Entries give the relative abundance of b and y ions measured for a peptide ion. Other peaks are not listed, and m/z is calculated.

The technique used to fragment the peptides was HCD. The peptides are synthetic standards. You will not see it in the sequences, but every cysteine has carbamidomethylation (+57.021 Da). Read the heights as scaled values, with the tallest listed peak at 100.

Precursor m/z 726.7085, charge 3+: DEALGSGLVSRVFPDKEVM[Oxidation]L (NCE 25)
132.102	3	y1+
245.077	39	b2+
279.137	3	y2+
316.114	57	b3+
378.206	1	y3+
424.215	4	y7++
429.198	12	b4+
486.219	3	b5+
497.749	1	y8++
543.283	3	b11++
573.251	2	b6+
592.817	3	b12++
625.334	1	y10++
630.273	1	b7+
635.343	2	y5+
666.351	2	b13++
668.850	3	y11++
718.384	9	y12++
774.926	3	y13++
803.437	14	y14++
846.953	16	y15++
847.423	24	y7+
875.464	100	y16++
932.006	30	y17++
950.494	2	b18++
967.524	26	y18++
994.491	3	y8+
1024.012	1	b19++
1184.627	2	b12+

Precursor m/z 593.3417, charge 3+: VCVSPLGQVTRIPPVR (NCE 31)
175.119	12	y1+
260.106	28	b2+
359.175	4	b3+
371.240	1	y3+
446.207	2	b4+
468.293	4	y4+
561.841	5	y10++
618.383	4	y11++
666.909	52	y12++
704.392	1	b13++
710.425	90	y13++
759.959	100	y14++
839.975	19	y15++
841.424	2	b8+
940.492	2	b9+

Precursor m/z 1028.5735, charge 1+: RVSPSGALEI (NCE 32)
256.177	11	b2+
343.209	20	b3+
527.294	10	b5+
584.315	10	b6+
655.352	11	b7+
686.372	22	y7+
768.436	16	b8+
773.404	10	y8+
897.479	100	b9+

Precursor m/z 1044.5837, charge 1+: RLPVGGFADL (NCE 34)
247.129	1	y2+
270.192	11	b2+
466.314	3	b4+
523.335	3	b5+
579.277	2	y6+
580.357	2	b6+
727.425	3	b7+
775.398	14	y8+
798.462	9	b8+
888.483	6	y9+
913.489	100	b9+

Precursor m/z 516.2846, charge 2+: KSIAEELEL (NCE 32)
132.102	99	y1+
216.134	3	b2+
261.145	8	y2+
329.218	10	b3+
329.674	2	b6++
374.229	2	y3+
400.255	12	b4+
529.298	27	b5+
658.341	100	b6+
771.425	87	b7+
900.467	58	b8+